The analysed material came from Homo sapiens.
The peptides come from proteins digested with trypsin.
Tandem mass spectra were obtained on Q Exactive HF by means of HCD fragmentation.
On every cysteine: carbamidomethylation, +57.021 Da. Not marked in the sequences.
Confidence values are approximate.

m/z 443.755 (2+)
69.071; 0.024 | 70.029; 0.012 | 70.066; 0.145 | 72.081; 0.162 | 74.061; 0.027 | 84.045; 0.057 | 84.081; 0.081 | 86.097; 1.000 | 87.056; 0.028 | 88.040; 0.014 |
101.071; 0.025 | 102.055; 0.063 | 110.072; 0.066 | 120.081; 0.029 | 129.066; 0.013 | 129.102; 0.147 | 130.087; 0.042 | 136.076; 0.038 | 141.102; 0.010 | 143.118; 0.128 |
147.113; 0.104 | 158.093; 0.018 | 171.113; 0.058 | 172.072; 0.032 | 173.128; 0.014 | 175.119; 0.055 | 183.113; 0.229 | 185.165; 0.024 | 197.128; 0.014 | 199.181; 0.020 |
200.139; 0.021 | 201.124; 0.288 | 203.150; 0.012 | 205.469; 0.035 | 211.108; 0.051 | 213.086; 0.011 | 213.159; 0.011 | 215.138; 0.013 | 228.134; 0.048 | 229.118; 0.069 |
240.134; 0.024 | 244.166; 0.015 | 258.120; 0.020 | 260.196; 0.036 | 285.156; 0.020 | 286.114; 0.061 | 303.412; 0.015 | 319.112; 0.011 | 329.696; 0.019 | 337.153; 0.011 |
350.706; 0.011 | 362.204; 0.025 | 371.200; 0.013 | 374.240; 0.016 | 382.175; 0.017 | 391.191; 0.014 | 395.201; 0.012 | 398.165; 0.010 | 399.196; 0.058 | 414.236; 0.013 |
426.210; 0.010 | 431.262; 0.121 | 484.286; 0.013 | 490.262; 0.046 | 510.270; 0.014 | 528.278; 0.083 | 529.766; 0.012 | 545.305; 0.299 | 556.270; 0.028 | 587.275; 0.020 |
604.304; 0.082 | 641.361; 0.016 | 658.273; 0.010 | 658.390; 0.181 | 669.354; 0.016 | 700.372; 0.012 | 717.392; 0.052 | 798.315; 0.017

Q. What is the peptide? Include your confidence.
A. EVINGNIK
How sure: 99%

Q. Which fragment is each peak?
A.
y1	147.113
y2	260.196
y3	374.240
y4	431.262
y5	545.305
y6	658.390
y6++	329.696
b2	229.118
y1-H2O	129.102
y1-NH3	130.087
y4-NH3	414.236
y5-NH3	528.278
y6-NH3	641.361
b2-H2O	211.108
a1	102.055
a2	201.124
internal-NG	172.072
internal-VI-CO	185.165
internal-IN-CO	200.139
internal-VI	213.159
internal-IN	228.134
internal-ING	285.156
internal-NGN	286.114
internal-INGN	399.196
imm. V	72.081
imm. E-H2O	84.045
imm. K-NH3	84.081
imm. L/I	86.097
imm. N	87.056